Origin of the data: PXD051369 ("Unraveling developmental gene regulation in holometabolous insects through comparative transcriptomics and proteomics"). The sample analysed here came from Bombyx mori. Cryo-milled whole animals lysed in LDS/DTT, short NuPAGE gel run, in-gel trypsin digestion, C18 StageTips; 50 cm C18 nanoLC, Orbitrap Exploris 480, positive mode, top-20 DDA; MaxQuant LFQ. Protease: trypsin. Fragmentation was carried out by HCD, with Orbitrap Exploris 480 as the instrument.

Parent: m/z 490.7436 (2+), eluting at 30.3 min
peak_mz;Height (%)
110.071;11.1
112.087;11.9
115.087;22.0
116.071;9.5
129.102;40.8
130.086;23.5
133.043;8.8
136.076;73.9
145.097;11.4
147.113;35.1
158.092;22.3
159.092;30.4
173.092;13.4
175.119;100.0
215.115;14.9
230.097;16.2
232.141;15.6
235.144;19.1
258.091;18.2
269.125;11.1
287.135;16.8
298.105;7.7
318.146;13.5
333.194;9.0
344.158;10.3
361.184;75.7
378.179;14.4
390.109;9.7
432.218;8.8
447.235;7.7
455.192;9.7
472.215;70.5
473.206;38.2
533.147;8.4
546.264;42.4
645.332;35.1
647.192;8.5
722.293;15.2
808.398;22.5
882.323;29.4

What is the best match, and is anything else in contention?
{"ATYVNAEGR": "99%"}

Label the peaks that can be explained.
112.09 immonium R-NH3
136.08 immonium Y
145.10 a2
158.09 y1-NH3
173.09 b2
175.12 y1
215.12 y2-NH3
232.14 y2
318.15 b3-H2O
344.16 y3-NH3
361.18 y3
432.22 y4
546.26 y5
645.33 y6
808.40 y7

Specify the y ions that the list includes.
y1, y2, y3, y4, y5, y6 and y7.

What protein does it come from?
NADH-ubiquinone oxidoreductase 75 kDa subunit, mitochondrial (A0A8R2AP21), residues 604 to 612.

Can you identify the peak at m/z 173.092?
m/z: 173.092 | Ion: b2 | Description: the first 2 residues (AT), charge 1+

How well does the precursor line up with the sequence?
The theoretical value, m/z 490.7434, yields a relative error of +0.3 ppm.